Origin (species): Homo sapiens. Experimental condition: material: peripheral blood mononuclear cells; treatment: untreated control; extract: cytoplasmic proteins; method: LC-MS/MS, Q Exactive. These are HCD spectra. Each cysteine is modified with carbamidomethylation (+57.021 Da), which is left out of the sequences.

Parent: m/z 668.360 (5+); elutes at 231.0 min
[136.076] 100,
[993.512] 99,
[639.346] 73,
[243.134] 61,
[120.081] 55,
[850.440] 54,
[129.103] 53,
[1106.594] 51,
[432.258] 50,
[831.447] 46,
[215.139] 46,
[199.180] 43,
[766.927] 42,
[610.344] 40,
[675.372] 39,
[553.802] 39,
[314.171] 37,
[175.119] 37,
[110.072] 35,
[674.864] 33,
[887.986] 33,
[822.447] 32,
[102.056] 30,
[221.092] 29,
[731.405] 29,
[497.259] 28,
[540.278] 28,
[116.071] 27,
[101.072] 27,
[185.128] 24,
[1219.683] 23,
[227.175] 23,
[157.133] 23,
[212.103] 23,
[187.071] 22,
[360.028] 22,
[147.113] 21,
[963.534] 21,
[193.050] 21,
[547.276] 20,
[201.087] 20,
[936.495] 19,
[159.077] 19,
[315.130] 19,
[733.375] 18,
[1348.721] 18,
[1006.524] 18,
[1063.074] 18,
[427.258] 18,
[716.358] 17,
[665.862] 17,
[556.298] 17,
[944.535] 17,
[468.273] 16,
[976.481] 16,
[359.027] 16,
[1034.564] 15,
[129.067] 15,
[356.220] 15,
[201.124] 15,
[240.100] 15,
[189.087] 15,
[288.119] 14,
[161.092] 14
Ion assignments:
175.119,y1 +R
432.258,y3 +KE
675.372,y5 +KD
822.447,y6 +F
936.495,y7 +N
993.512,y8 +G
497.259,y8++
1106.594,y9 +L
553.802,y9++
1219.683,y10 +L
610.344,y10++
1348.721,y11 +E
674.864,y11++
731.405,y12++ +L
766.927,y13++ +A
831.447,y14++ +E
887.986,y15++ +L
944.535,y16++ +L
189.087,b2 +ST
540.278,b5 +TIH
639.346,b6 +V
850.440,b8 +PN
963.534,b9 +I
1034.564,b10 +A
976.481,y8-NH3
665.862,y11-H2O++
716.358,b14-H2O++
161.092,a2
157.133,int IA-CO
159.077,int TG
185.128,int IA
187.071,int GE
199.180,int LL-CO
201.087,int EA
212.103,int PN
215.139,int TI
227.175,int LL
243.134,int LE
288.119,int TGE
314.171,int LEA
315.130,int GEQ
356.220,int LLE
427.258,int LLEA
101.072,imm(Q)
102.056,imm(E)
110.072,imm(H)
120.081,imm(F)
Candidate sequences:
1) STTIHVPNIATGEQLLEALELLGNFKDKER selected as M+1 60%
2) STTIHVPNIATGEQ(deam)LLEALELLGNFKDKER 30%
Either deamidation, or the instrument picked a heavier isotope.
Taxon: Homo sapiens; Precursor neutral mass: 3336.764 Da (M+1 peak)